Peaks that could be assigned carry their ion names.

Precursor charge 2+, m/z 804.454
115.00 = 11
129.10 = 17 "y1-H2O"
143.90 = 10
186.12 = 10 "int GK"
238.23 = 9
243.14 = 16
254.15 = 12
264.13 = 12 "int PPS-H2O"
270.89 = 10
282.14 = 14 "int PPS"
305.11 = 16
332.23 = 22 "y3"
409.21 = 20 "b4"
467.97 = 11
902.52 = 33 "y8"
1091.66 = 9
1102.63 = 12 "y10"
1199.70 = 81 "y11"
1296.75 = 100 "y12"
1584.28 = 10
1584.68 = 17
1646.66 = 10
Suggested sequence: [Gln->pyro-Glu]-QSLPPSLTIQEVGKK, fairly high, 90%
Molecular formula: C72H122N18O23
Theoretical neutral mass: 1606.8930 Da
Cleavages seen: 5 of 14
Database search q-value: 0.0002
Protein's organism: Verticillium dahliae
Measured neutral mass: 1606.893 Da
Order not fixed by the main ion series: Q1-L3, S6-L7, T8-V12, G13-K15

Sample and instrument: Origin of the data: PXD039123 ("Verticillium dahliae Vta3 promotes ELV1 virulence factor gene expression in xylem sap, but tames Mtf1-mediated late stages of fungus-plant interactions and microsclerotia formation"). Sampled organism(s): Verticillium dahliae JR2. Recorded for this sample: strain: JR2; material: mycelium; medium: potato dextrose medium; time: 5 days growth; extract: GFP-Trap pull-down eluate. Digest: trypsin. Run on Q Exactive HF. Processing: isotope clusters collapsed and converted to charge 1; other peaks left as measured.